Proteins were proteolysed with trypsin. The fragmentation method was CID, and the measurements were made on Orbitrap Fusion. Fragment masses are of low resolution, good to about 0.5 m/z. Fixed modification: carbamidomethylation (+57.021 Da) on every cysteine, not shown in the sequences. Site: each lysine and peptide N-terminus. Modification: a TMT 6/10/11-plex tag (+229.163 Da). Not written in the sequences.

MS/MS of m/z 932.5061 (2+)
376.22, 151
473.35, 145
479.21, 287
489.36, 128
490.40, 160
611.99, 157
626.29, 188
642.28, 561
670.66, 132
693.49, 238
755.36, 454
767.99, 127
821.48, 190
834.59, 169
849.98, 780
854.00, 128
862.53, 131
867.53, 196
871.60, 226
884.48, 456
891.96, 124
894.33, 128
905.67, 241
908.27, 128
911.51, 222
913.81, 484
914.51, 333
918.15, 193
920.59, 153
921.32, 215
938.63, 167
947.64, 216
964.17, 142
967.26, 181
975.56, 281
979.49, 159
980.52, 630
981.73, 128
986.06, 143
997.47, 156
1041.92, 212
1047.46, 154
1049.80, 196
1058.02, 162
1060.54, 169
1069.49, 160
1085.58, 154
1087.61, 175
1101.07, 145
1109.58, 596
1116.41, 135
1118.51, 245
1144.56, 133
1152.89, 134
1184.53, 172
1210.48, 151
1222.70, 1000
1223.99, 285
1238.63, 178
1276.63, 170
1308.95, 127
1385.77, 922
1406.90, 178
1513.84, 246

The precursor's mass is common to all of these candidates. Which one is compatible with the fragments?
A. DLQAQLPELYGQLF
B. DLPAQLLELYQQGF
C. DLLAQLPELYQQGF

The answer is B.

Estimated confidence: confident, 99%
Peak labels:
  479.21 y4+
  626.29 b4+
  642.28 y5+
  755.36 y6+
  867.53 b6+
  884.48 y7+
  979.49 y8-H2O+
  980.52 b7+
  997.47 y8+
  1109.58 b8+
  1222.70 b9+
  1238.63 y10+
  1385.77 b10+
  1513.84 b11+